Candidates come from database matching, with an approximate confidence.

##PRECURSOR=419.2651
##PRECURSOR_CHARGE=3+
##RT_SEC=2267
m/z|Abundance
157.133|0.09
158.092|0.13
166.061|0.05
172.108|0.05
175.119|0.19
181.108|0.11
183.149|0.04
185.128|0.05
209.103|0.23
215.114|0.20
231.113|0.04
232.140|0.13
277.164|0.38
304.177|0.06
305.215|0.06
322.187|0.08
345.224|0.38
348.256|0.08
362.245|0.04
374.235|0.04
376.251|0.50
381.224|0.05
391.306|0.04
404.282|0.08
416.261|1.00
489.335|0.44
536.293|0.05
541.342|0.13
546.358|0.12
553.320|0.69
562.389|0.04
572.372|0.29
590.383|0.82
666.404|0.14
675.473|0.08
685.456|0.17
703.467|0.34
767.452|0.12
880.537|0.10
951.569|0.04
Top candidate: [TMTpro]-ALTIHAIGR (confidence 99%)
Formula: C50[13C]7H99N15[15N]2O14
Error: +0.1 ppm
Matched intensity: 91%
Backbone bonds with an ion: 8 of 8
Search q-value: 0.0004
Taxon: Mus musculus
Termini: one end was not made by the enzyme
Residues whose order the peaks leave open: none
Peak identities:
ion	m/z
y1	175.119
y2	232.140
y3	345.224
y4	416.261
y5	553.320
y5²⁺	277.164
y6	666.404
y7	767.452
y8	880.537
b1	376.251
b2	489.335
b3	590.383
b4	703.467
b8²⁺	541.342
y1-NH3	158.092
y2-NH3	215.114
y5-NH3	536.293
b3-H2O	572.372
b4-H2O	685.456
a1	348.256
a3	562.389
a4	675.473
int AI-CO	157.133
int HA-CO	181.108
int AI	185.128
int HA	209.103
int IHA	322.187
cleaved tag	305.215

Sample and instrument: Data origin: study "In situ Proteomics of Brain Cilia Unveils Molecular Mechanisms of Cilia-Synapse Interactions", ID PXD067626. Derived from Mus musculus. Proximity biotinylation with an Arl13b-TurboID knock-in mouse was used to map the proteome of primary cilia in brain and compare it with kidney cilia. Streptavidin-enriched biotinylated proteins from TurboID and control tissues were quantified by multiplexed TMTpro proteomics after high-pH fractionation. Sample conditions: extract: streptavidin-enriched biotinylated proteins; fraction: fraction 10. Digest: trypsin. Method used for fragmentation: HCD.